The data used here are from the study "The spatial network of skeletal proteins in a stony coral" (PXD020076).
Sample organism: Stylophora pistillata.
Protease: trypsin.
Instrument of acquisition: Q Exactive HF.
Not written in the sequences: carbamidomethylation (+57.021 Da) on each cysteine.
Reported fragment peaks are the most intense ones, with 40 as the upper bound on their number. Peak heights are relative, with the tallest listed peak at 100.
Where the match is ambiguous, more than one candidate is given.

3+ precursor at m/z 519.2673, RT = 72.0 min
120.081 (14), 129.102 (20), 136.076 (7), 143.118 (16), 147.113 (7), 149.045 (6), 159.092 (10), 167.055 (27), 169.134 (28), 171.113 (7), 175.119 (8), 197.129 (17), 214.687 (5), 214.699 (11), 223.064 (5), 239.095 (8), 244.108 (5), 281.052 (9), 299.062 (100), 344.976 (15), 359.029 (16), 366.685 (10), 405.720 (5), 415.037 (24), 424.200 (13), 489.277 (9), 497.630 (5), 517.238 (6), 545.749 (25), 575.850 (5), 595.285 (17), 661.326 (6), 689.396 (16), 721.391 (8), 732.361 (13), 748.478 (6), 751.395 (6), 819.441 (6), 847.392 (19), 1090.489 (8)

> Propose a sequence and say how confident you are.
GLPVVGWN(+0.98)AGDKGER [very high, 99%]

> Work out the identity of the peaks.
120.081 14 ?
129.102 20 ?
136.076 7 ?
143.118 16 a2
147.113 7 ?
149.045 6 ?
159.092 10 imm W
167.055 27 ?
169.134 28 ?
171.113 7 b2
175.119 8 y1
197.129 17 ?
214.687 5 ?
214.699 11 ?
223.064 5 ?
239.095 8 ?
244.108 5 ?
281.052 9 ?
299.062 100 ?
344.976 15 ?
359.029 16 ?
366.685 10 y7++
405.720 5 ?
415.037 24 ?
424.200 13 y8++
489.277 9 y4
497.630 5 ?
517.238 6 y9++
545.749 25 y10++
575.850 5 ?
595.285 17 y11++
661.326 6 y6
689.396 16 ?
721.391 8 ?
732.361 13 y7
748.478 6 ?
751.395 6 ?
819.441 6 ?
847.392 19 y8
1090.489 8 y10

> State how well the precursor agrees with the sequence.
Taking 519.2670 as the calculated m/z, the error equals +0.7 ppm.

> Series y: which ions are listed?
y1, y4, y6, y7, y8, y9, y10 and y11.

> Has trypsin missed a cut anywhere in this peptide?
1 in total, after K12.

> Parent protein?
Mucin-4 (MUC4, A0A2B4STC4), residues 1131 to 1145.